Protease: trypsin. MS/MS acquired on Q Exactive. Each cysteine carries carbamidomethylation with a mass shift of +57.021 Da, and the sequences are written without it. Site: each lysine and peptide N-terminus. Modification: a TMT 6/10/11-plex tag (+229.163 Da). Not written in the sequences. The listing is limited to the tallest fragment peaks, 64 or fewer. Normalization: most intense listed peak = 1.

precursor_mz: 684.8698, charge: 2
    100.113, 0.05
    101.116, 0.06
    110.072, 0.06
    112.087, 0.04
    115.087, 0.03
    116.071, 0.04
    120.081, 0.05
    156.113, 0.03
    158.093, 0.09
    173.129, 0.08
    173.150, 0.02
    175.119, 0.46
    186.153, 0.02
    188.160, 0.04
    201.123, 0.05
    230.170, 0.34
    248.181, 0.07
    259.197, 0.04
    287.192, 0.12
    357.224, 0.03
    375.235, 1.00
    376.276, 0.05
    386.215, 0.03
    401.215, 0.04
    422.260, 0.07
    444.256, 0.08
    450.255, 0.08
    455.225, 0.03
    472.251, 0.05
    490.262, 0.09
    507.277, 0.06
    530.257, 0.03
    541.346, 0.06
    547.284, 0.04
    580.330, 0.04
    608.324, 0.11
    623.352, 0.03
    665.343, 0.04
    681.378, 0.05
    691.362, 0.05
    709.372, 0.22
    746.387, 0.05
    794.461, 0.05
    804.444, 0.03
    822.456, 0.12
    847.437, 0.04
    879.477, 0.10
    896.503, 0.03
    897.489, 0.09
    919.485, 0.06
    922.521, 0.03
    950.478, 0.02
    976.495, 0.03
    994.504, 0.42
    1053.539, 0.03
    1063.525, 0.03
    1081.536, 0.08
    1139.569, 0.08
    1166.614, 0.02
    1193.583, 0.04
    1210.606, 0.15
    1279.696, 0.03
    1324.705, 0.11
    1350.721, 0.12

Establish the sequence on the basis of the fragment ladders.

The precursor ion at m/z 684.8698 carries charge 2+, so its neutral mass is 1367.725 Da.

y ions read from the C-terminal end; the starting point is water plus a proton (19.018):
y1 175.119: +156.101 = R
y3 375.235: +200.116 = a gap that may be L/I + S, or T + V (this step gives no order)
y4 490.262: +115.027 = maybe D
y5 547.284: +57.022 = G
y ion 919.485: +372.201 = a gap, not read here
Going from the last y ion to the whole peptide (MH+): 449.25 = a gap that may be G + Y, after taking off the terminal +229.16 (this step gives no order)

Reading the b ions from the N-terminus, with a proton (1.007) as the start:
b1 287.192: +286.185 = G with the terminal +229.16
b2 450.255: +163.063 = Y
b3 507.277: +57.022 = G
b4 608.324: +101.047 = T
b5 709.372: +101.048 = T
b6 822.456: +113.084 = L/I
b7 879.477: +57.021 = G
b8 994.504: +115.027 = maybe D
b9 1081.536: +87.032 = S
From the last b ion to the whole peptide (MH+ - H2O): 269.19 = a gap that may be L/I + R (this step gives no order)

The complement of y 175.119 lies 113.08 from b 1081.536: L/I

That gives GYGTTLG<115.027>SLR; these steps do not settle the rest. Read L as L or I.

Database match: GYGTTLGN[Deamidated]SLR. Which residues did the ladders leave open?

115.027 Da is N[Deamidated], whose residues add up to 115.027.
The whole peptide comes to 1367.725 Da, against 1367.725 measured.

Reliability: firm
Ion assignments:
* 175.119 = y1+
* 375.235 = y3+
* 490.262 = y4+
* 547.284 = y5+
* 919.485 = y9+
* 287.192 = b1+
* 450.255 = b2+
* 507.277 = b3+
* 608.324 = b4+
* 709.372 = b5+
* 822.456 = b6+
* 879.477 = b7+
* 994.504 = b8+
* 1081.536 = b9+
* 158.093 = y1-NH3+
* 357.224 = y3-H2O+
* 472.251 = y4-H2O+
* 530.257 = y5-NH3+
* 691.362 = b5-H2O+
* 804.444 = b6-H2O+
* 976.495 = b8-H2O+
* 1063.525 = b9-H2O+
* 259.197 = a1+
* 422.260 = a2+
* 580.330 = a4+
* 681.378 = a5+
* 794.461 = a6+
* 1053.539 = a9+
* 173.129 = int(SL-CO)
* 201.123 = int(SL)
* 112.087 = imm. R-NH3
* 230.170 = intact tag